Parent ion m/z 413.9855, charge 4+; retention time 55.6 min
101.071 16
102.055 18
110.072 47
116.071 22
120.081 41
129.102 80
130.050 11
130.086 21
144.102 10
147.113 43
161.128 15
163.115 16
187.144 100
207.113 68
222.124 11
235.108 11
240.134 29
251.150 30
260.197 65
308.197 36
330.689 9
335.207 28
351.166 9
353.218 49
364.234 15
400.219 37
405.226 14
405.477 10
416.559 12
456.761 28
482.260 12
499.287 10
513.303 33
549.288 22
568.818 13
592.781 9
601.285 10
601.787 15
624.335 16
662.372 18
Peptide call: EKLEQLLHLSSDLK
Conf.: 99%
PTMs: none
Formula: C73H125N19O24
Precursor mass error: -1.0 ppm
Backbone bonds with an ion: 7 of 13
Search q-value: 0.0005
Source protein: Transcription activator GutR (gutR, P39143)
Residues: 364-377
Neutral mass: 1651.913 Da
Order not fixed by the main ion series: E1-Q5, S10-D12
Assignments:
101.071: imm. Q
102.055: a1
110.072: imm. H
129.102: y1-18
130.086: y1-17
147.113: y1
240.134: b2-18
251.150: int. LH
260.197: y2
353.218: b3-18
364.234: int. LLH
400.219: y7^2
456.761: y8^2
482.260: b4-18
499.287: int. KLEQ
513.303: y9^2
549.288: y5
568.818: y10-17^2
662.372: y6

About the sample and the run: In terms of species, the sample is from Bacillus subtilis subsp. subtilis str. 168. The sample: strain: 168; material: cell debris (insoluble fraction); treatment: in-cell crosslinking with DSSO; fraction: SCX 14. The digesting enzyme was trypsin. Analysis was carried out on Q Exactive HF.